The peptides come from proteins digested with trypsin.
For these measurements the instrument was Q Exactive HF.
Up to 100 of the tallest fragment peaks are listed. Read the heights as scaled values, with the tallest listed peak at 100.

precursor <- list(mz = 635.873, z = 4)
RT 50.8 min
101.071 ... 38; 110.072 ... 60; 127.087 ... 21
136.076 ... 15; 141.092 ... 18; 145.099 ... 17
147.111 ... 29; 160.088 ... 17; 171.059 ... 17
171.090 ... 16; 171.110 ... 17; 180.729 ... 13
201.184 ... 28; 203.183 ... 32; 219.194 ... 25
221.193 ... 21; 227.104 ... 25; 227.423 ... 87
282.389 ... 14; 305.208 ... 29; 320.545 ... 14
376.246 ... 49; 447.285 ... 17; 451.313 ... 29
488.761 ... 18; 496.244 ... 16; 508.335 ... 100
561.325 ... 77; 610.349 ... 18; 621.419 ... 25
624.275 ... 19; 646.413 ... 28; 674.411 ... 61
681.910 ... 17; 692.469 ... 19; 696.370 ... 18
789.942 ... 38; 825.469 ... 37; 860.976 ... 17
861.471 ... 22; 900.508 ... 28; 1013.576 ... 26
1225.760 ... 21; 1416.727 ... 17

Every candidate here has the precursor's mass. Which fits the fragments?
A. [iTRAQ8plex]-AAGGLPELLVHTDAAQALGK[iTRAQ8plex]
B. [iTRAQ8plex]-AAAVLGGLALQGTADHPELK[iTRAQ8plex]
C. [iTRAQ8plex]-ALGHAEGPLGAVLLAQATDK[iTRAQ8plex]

The peptide is [iTRAQ8plex]-AAGGLPELLVHTDAAQALGK[iTRAQ8plex] (A). Ion types: b and y; matched: 15 for A, 3 for B and 2 for C.

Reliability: firm, 99%
Peak annotations:
imm Q 101.071
imm H 110.072
int. GL 171.110
int. PE 227.104
b1 376.246
b2 447.285
y1 451.313
y2 508.335
b4 561.325
y3 621.419
a5 646.413
b5 674.411
b11^2 681.910
y4 692.469
b13^2 789.942
b14^2 825.469
b15^2 860.976
b15^2 isotope 861.471
b7 900.508
b8 1013.576
b10 1225.760